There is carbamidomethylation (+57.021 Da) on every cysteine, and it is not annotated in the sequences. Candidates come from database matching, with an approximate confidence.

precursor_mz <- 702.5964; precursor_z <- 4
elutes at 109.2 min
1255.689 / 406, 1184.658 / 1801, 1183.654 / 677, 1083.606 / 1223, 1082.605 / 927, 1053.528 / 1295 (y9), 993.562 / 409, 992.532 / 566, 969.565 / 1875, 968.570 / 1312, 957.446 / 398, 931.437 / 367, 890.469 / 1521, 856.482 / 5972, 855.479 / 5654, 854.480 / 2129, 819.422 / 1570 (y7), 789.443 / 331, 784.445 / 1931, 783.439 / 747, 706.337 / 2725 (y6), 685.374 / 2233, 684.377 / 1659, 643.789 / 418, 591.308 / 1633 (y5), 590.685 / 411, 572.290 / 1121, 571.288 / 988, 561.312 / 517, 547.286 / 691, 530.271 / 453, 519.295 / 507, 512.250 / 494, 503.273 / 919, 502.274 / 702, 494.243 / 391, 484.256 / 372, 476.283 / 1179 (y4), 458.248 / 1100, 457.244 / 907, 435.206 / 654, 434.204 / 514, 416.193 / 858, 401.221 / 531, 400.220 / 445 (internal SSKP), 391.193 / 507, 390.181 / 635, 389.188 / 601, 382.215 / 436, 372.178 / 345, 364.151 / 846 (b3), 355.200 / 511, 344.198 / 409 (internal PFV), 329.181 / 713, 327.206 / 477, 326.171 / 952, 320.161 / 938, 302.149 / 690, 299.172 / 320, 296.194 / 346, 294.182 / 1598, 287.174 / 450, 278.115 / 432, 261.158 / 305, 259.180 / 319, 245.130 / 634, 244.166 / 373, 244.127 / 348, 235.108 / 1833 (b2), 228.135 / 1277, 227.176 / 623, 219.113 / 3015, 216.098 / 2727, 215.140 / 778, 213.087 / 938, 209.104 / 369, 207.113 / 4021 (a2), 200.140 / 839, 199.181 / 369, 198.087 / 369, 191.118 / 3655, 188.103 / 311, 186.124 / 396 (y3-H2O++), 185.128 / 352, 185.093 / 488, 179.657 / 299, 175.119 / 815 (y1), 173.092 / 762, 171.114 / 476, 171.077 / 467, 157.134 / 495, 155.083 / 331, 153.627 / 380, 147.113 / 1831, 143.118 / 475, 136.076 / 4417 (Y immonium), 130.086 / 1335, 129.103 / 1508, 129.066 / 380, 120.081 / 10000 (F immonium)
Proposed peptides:
1. SFELTEDSSKPFVTSVYALDDSTIR (probable)
Share of listed intensity explained: 28%
Specificity: one end was not made by the enzyme

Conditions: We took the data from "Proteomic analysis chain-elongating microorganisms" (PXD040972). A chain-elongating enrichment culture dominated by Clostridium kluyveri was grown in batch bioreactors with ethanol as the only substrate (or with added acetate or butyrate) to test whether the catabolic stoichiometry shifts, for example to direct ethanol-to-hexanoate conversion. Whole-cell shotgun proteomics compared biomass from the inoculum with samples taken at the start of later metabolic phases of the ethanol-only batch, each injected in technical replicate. Sample conditions: organism: Clostridium kluyveri-dominated enrichment culture; material: cell pellet; medium: mineral medium. The peptides come from proteins digested with trypsin. Fragmentation: HCD; instrument: Q Exactive.